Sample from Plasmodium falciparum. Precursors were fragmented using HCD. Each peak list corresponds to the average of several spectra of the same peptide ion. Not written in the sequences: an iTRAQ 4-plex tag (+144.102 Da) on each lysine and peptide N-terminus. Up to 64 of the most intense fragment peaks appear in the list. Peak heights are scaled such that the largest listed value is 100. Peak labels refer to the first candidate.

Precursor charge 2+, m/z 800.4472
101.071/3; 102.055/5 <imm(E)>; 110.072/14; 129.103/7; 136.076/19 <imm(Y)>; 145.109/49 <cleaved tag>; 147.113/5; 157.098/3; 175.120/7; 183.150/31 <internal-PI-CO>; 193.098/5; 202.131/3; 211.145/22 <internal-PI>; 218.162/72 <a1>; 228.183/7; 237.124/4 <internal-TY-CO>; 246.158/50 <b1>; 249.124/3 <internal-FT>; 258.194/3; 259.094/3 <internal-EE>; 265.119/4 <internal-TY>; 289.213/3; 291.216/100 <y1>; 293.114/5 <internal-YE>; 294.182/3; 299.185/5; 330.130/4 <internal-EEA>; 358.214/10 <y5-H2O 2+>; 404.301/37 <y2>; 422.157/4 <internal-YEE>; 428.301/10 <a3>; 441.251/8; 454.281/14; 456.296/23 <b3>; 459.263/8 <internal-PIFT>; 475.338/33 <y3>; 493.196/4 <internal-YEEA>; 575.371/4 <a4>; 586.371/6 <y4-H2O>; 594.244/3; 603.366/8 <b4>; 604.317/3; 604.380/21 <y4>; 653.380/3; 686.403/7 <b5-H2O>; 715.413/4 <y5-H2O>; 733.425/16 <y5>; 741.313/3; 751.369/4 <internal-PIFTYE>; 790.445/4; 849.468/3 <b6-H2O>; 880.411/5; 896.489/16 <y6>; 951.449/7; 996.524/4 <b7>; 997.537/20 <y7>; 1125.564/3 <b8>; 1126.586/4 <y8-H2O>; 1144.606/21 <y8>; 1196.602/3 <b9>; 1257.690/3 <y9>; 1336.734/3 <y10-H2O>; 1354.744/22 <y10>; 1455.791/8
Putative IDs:
1) TPIFTYEEAIK (99%)
Modified residues: only the fixed ones; Calculated monoisotopic mass: 1598.8799 Da; Bond coverage: 10 of 10